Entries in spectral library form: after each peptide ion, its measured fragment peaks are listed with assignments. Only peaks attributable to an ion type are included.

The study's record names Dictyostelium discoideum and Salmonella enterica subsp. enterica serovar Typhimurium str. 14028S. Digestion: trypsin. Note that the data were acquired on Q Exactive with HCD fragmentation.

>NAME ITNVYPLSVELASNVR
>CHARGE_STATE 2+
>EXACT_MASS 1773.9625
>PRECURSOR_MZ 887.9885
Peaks
- 102.055 1 <imm. E>
- 136.076 9 <imm. Y>
- 173.128 2 <int. LS-CO>
- 175.118 6 <y1>
- 183.148 2 <int. PL-CO>
- 186.123 8 <int. NV-CO>
- 187.143 2 <a2>
- 197.128 2 <b2-H2O>
- 201.123 3 <int. LS>
- 202.082 1 <int. SN>
- 211.142 1 <int. PL>
- 214.117 8 <int. NV>
- 215.138 6 <b2>
- 216.097 6 <int. TN>
- 229.117 1 <int. VE>
- 233.127 2 <int. YP-CO>
- 261.121 2 <int. YP>
- 263.138 2 <int. VY>
- 274.185 1 <y2>
- 311.170 16 <b3-H2O>
- 315.164 14 <int. TNV>
- 316.148 1 <int. SVE>
- 329.181 23 <b3>
- 377.179 2 <int. NVY>
- 400.254 16 <a4>
- 428.248 15 <b4>
- 475.260 4 <y4>
- 478.227 6 <int. TNVY>
- 546.293 7 <y5>
- 574.287 1 <b5-NH3>
- 591.313 4 <b5>
- 592.830 4 <y11++>
- 659.378 5 <y6>
- 674.359 4 <y12++>
- 788.418 6 <y7>
- 974.517 12 <y9>
- 1166.643 2 <y11-H2O>
- 1184.657 100 <y11>
- 1347.722 29 <y12>
Match probability: 99%

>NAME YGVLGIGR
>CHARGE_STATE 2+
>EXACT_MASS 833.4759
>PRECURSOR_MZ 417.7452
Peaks
- 129.102 11 <int. GV-CO>
- 136.075 100 <imm. Y>
- 143.117 6 <int. LG-CO>
- 157.096 1 <int. GV>
- 158.092 6 <y1-NH3>
- 171.113 2 <int. LG>
- 175.118 24 <y1>
- 185.165 10 <int. VL-CO>
- 193.096 11 <a2>
- 213.159 1 <int. VL>
- 215.113 9 <y2-NH3>
- 221.091 62 <b2>
- 228.134 1 <int. GIG>
- 232.139 7 <y2>
- 258.168 2 <y5++>
- 270.181 4 <int. GVL>
- 292.165 1 <a3>
- 320.159 24 <b3>
- 327.203 1 <int. GVLG>
- 345.225 7 <y3>
- 385.219 5 <y4-NH3>
- 402.244 82 <y4>
- 409.230 6 <precursor-NH3++>
- 498.301 5 <y5-NH3>
- 515.328 99 <y5>
- 614.397 21 <y6>
- 671.417 61 <y7>
Match probability: 99%